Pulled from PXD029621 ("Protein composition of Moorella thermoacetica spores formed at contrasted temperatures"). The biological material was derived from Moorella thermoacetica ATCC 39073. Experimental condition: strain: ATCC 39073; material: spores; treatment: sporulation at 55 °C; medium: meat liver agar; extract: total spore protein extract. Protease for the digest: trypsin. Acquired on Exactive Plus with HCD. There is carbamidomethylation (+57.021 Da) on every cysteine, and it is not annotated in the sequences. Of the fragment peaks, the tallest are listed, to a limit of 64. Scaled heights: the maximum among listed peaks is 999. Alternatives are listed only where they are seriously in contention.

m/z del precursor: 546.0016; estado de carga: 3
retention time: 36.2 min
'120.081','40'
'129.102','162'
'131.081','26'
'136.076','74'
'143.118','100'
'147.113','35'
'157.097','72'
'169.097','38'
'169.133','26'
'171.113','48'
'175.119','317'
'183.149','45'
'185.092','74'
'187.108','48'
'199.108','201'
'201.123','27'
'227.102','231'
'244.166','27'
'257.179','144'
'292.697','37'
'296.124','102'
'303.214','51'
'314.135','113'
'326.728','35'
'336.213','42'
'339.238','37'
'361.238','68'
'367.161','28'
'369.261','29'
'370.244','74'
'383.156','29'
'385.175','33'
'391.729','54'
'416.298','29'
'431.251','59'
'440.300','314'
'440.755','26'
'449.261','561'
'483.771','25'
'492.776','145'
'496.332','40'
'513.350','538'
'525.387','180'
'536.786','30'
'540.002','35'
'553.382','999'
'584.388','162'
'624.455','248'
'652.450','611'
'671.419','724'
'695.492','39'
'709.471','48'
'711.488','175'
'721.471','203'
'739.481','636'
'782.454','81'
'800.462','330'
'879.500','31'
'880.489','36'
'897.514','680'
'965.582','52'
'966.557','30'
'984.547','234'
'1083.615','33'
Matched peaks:
b(5)	553.382
y(6)	671.419
y(8)	897.514
b(7)	739.481
b(6)	652.450
y(8)++	449.261
y(4)	513.350
y(7)	800.462
y(1)	175.119
b(4)	440.300
a(6)	624.455
y(9)	984.547
PE internal	227.102
b(7)-H2O	721.471
PE-CO internal	199.108
a(5)	525.387
a(7)	711.488
y(5)	584.388
y(9)++	492.776
y(4)++	257.179
SPE internal	314.135
SPE-H2O internal	296.124
VA-CO internal	143.118
y(7)-H2O	782.454
b(7)++	370.244
SP internal	185.092
SP-CO internal	157.097
b(7)-H2O++	361.238
y(7)-H2O++	391.729
b(9)	965.582
y(2)	303.214
VA internal	171.113
VS internal	187.108
y(6)++	336.213
AP internal	169.097
y(5)++	292.697
PIK internal	339.238
y(8)-NH3	880.489
precursor-H2O+++	540.002
b(6)++	326.728
PESA internal	385.175
y(10)	1083.615
y(8)-H2O	879.500
y(3)	416.298
b(3)	369.261
y(9)-H2O++	483.771
Sequence: RIVAIVSPESAPIKR
ID confidence: 99%
Other contenders: -
Modified residues: none
Precursor mass error: -0.1 ppm
Share of listed intensity explained: 92%
Backbone bonds with an ion: 12 of 14